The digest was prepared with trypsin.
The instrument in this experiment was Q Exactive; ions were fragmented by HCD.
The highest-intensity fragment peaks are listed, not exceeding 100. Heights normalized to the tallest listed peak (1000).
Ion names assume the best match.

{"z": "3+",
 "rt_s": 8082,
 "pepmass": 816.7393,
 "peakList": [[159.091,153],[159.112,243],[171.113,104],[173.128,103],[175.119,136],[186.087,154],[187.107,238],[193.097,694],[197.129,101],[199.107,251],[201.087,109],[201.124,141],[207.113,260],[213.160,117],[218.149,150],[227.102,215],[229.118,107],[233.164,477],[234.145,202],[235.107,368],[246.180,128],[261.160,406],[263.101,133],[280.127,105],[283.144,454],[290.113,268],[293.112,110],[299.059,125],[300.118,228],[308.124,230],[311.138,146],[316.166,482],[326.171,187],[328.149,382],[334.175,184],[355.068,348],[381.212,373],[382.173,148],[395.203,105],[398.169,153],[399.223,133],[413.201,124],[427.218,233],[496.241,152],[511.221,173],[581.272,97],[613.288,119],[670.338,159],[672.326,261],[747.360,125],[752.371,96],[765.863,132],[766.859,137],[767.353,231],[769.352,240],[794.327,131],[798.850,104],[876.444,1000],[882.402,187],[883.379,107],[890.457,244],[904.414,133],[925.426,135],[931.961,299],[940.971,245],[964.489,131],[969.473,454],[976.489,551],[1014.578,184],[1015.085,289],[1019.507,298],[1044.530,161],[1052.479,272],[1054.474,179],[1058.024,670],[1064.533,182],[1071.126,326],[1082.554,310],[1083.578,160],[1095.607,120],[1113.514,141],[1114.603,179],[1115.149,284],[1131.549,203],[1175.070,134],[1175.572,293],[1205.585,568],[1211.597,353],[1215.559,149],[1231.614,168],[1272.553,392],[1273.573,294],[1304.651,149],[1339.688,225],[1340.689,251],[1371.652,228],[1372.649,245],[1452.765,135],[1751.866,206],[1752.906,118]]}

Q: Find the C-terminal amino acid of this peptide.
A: K (lysine).

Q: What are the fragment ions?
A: 159.112: a2; 187.107: b2; 234.145: y2; 300.118: internal PSD; 316.166: b3-H2O; 334.175: b3; 381.212: y3; 382.173: internal FYA; 398.169: internal SFY; 413.201: internal PSDL; 496.241: y4; 511.221: internal FYAE; 670.338: y11++; 769.352: y6; 876.444: y15++; 931.961: y16-H2O++; 940.971: y16++; 969.473: y8; 976.489: y17++; 1058.024: y18++; 1064.533: y9-H2O; 1082.554: y9; 1131.549: y19++; 1175.070: y20++; 1175.572: y20++ isotope; 1211.597: y10; 1339.688: y11; 1340.689: y11 isotope; 1452.765: y12; 1751.866: y15

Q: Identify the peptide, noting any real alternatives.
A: VSFYAEPSDLKEISLC(+57.02)IDFSK (secure, 99%)

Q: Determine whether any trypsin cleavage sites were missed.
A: Cleavage did not occur after K11; the total is 1.

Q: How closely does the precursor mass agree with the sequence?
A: The m/z calculates to 816.7383, so the error is +1.2 ppm.

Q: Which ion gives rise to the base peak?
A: That's y15++ at m/z 876.444, in other words the last 15 residues (PSDLKEISLCIDFSK), charge 2+.